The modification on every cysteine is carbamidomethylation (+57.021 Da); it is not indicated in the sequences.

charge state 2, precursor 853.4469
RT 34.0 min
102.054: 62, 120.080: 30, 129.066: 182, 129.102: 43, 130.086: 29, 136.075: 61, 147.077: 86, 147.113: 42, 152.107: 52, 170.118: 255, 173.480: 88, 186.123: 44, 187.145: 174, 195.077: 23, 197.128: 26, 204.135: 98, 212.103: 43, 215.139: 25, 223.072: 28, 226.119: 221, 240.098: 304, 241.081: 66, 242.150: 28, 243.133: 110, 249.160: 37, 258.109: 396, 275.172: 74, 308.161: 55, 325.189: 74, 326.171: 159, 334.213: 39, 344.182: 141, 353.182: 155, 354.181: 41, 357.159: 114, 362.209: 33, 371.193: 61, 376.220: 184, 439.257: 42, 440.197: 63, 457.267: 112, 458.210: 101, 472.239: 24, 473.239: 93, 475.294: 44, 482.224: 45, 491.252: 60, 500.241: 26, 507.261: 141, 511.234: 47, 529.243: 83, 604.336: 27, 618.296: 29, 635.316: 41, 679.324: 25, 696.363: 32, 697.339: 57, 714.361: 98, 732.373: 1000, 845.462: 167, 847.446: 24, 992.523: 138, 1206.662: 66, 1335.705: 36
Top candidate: EQIEK(hib)FIPQMTAGK
Posterior probability: 0.90
Alternative assignments: none in contention
Mass error: +2.1 ppm
Share of listed intensity explained: 81%
Backbone bonds with an ion: 12 of 13
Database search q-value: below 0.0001
Source protein: Long-chain specific acyl-CoA dehydrogenase, mitochondrial (Acadl, P51174)
Position in protein: 152-165
Organism: Mus musculus
Measured neutral mass: 1704.879 Da
Order not shown by the fragments: E1-Q2
Interpreted peaks: 147.11 (y1) | 204.14 (y2) | 275.17 (y3) | 376.22 (y4) | 507.26 (y5) | 635.32 (y6) | 732.37 (y7) | 845.46 (y8) | 992.52 (y9) | 1206.66 (y10) | 1335.71 (y11) | 258.11 (b2) | 371.19 (b3) | 500.24 (b4) | 714.36 (b5) | 129.10 (y1-H2O) | 130.09 (y1-NH3) | 186.12 (y2-H2O) | 618.30 (y6-NH3) | 240.10 (b2-H2O) | 241.08 (b2-NH3) | 353.18 (b3-H2O) | 482.22 (b4-H2O) | 696.36 (b5-H2O) | 697.34 (b5-NH3) | 102.05 (a1) | 472.24 (a4) | 129.07 (internal-AG) | 215.14 (internal-IE-CO) | 226.12 (internal-PQ) | 242.15 (internal-QI) | 243.13 (internal-IE) | 326.17 (internal-EK(hib)-H2O) | 334.21 (internal-K(hib)F-CO) | 344.18 (internal-EK(hib)) | 357.16 (internal-PQM) | 362.21 (internal-K(hib)F) | 439.26 (internal-IEK(hib)-H2O) | 457.27 (internal-IEK(hib)) | 458.21 (internal-PQMT) | 473.24 (internal-EK(hib)F-H2O) | 475.29 (internal-K(hib)FI) | 491.25 (internal-EK(hib)F) | 529.24 (internal-PQMTA) | 604.34 (internal-IEK(hib)F) | 120.08 (immonium F)

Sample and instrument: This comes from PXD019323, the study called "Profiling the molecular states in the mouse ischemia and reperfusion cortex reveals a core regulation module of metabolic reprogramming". The sample derives from Mus musculus. Enzyme: trypsin. The spectra come from Q Exactive Plus, and fragmentation was by HCD.